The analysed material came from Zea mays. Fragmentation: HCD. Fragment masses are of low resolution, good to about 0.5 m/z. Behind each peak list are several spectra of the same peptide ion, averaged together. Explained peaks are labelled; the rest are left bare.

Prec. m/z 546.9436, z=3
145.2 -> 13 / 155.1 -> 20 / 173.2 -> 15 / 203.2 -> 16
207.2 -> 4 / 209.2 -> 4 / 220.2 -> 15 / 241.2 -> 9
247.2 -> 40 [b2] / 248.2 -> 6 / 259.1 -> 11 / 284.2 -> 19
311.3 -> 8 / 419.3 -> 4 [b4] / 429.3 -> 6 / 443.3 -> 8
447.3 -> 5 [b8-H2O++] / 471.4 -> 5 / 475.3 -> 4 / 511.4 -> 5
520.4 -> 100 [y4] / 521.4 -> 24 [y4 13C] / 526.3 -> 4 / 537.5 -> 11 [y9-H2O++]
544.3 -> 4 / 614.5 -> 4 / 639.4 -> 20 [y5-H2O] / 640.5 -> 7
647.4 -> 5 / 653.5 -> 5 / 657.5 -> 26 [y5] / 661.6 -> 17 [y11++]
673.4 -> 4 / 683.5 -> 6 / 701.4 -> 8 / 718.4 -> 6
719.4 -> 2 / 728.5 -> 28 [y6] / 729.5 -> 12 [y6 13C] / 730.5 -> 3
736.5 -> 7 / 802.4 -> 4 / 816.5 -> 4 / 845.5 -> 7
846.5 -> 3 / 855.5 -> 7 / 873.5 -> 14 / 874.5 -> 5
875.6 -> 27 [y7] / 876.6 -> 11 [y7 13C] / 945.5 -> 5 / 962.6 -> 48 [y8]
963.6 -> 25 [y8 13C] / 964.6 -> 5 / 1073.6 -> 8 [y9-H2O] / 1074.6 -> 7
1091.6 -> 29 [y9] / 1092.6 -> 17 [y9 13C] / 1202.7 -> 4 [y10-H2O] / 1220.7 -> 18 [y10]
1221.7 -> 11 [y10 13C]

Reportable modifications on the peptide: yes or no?
No, none.

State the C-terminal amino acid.
K = lysine.

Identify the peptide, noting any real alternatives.
- FVATEESFAHPIYK, probability 99%